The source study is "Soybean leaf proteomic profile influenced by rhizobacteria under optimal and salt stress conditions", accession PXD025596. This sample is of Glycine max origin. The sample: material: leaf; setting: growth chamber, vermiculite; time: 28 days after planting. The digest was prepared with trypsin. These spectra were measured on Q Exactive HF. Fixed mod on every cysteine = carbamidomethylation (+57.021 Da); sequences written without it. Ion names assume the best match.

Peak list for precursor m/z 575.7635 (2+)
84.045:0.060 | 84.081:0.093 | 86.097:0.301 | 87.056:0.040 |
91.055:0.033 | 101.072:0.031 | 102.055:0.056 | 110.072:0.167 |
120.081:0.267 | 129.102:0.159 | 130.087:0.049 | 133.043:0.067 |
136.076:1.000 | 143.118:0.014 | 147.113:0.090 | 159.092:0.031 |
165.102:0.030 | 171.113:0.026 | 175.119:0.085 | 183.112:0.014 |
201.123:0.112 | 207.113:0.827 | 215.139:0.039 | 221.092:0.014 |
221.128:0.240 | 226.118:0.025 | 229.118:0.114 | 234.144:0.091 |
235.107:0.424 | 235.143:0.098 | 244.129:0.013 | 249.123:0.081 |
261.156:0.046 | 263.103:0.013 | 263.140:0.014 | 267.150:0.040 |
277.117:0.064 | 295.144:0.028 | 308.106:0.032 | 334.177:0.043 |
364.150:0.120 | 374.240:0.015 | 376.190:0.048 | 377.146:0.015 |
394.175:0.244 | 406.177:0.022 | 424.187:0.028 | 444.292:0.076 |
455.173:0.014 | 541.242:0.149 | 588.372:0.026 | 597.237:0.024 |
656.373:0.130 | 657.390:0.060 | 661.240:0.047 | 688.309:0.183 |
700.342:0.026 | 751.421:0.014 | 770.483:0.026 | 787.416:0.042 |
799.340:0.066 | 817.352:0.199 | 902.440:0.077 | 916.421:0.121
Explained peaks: y1 +K 147.113 | y2 +S 234.144 | y3 +C 394.175 | y4 +F 541.242 | y5 +F 688.309 | y6 +E 817.352 | y7 +V 916.421 | b2 +AY 235.107 | b3 +V 334.177 | y1-H2O 129.102 | y1-NH3 130.087 | y3-NH3 377.146 | y6-H2O 799.340 | a2 207.113 | int(VE-CO) 201.123 | int(VE) 229.118 | int(YV-CO) 235.143 | int(EF-CO) 249.123 | int(YV) 263.140 | int(FF-CO) 267.150 | int(EF) 277.117 | int(FF) 295.144 | int(FC) 308.106 | int(EFF-H2O) 406.177 | int(EFF) 424.187 | int(FFC) 455.173 | Imm-E-H2O 84.045 | Imm-K-NH3 84.081 | Imm-E 102.055 | Imm-F 120.081 | Imm-C(cam) 133.043 | Imm-Y 136.076
Proposed peptide: AYVEFFCSK (0.99)
Mods: only the fixed ones
Molecular formula: C54H75N11O15S
Theoretical neutral mass: 1149.5165 Da
Precursor error: -3.5 ppm
Share of listed intensity explained: 72%
Bond coverage: 7 of 8
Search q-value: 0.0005
Precursor neutral mass: 1149.512 Da
Residues whose order the peaks leave open: A1-Y2